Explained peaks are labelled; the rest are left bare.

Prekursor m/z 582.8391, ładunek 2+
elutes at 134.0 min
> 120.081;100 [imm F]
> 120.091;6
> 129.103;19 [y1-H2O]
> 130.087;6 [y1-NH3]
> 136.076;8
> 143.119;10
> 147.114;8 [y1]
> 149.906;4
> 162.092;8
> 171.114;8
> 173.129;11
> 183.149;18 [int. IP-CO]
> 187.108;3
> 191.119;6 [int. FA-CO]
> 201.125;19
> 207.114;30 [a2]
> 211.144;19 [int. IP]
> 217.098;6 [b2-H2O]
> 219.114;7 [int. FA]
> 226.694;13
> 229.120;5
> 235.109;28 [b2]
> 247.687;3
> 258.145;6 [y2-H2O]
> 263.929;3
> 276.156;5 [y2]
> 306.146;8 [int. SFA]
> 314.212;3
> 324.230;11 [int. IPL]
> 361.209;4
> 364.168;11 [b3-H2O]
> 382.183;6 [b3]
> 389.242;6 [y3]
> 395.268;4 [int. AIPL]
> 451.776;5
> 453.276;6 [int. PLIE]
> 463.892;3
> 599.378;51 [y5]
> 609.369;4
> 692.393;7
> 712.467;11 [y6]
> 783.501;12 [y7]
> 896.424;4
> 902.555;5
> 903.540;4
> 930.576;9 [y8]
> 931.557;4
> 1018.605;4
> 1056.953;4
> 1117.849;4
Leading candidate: FSFAIPLIEK [very strong, 99%]
Modified residues: none
Elemental formula: C58H89N11O14
Precursor error: +3.9 ppm
Share of listed intensity explained: 71%
Backbone bonds with an ion: 7 of 9
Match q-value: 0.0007
Measured neutral mass: 1163.664 Da
Peptide ends: one end was not made by the enzyme
Order not shown by the fragments: F1-S2, P6-L7

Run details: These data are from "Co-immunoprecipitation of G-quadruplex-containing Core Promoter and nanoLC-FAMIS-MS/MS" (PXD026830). The sample material stems from Homo sapiens. The study asks how G-quadruplex structures in core promoter DNA influence transcription by identifying nuclear proteins that bind a biotin-labeled G4-forming core promoter DNA. Pull-downs with HEK293T nuclear extract were done with or without the G4-stabilizing ligand TMPyP4 (20 µM). Biotinylated G4-containing core promoter DNA on streptavidin beads incubated with HEK293T nuclear extract ± TMPyP4; on-bead two-step trypsin digestion in urea, C18 StageTip desalting; EASY-nLC Hypersil GOLD C18, 3 h gradient, Orbitrap Exploris 480 with FAIMS Pro. Sample details: strain: HEK293T; material: nuclear extract; extract: pull-down with biotinylated G4-containing core promoter DNA; treatment: vehicle (DMSO). The enzyme used for digestion was trypsin. Which instrument and fragmentation? Orbitrap Exploris 480 and HCD.